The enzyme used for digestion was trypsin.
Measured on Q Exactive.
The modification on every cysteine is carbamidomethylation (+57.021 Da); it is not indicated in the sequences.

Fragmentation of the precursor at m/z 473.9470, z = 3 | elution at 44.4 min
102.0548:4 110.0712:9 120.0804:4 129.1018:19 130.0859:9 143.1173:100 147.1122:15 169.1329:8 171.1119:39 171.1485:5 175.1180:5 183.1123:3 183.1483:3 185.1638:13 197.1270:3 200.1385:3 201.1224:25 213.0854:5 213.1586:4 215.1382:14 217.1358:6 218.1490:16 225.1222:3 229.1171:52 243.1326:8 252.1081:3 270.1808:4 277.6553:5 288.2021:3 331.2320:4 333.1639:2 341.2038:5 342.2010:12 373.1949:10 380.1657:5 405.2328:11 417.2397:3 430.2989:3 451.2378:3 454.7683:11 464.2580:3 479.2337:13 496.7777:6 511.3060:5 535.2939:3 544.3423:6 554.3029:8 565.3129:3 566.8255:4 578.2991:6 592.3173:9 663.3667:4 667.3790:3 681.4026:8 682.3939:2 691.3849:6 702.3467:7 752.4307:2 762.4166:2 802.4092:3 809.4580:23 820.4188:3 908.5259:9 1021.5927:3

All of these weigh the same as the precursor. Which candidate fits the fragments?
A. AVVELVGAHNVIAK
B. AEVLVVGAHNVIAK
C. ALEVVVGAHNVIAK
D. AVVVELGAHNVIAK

Final answer: A, AVVELVGAHNVIAK.

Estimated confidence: 99%
Annotated peaks:
immonium E: 102.0548
immonium H: 110.0712
y1-H2O: 129.1018
y1-NH3: 130.0859
a2: 143.1173
y1: 147.1122
b2: 171.1119
internal LV-CO: 185.1638
y2-H2O: 200.1385
y2-NH3: 201.1224
internal LV: 213.1586
internal EL-CO: 215.1382
y2: 218.1490
internal EL-H2O: 225.1222
internal VE: 229.1171
internal EL: 243.1326
internal HN: 252.1081
b3: 270.1808
y3: 331.2320
y6++: 341.2038
internal VEL: 342.2010
internal GAHN: 380.1657
y8++: 405.2328
y4: 430.2989
y9++: 454.7683
internal HNVI: 464.2580
y10++: 511.3060
y5: 544.3423
y11-H2O++: 566.8255
y6: 681.4026
y7: 752.4307
y8: 809.4580
y9: 908.5259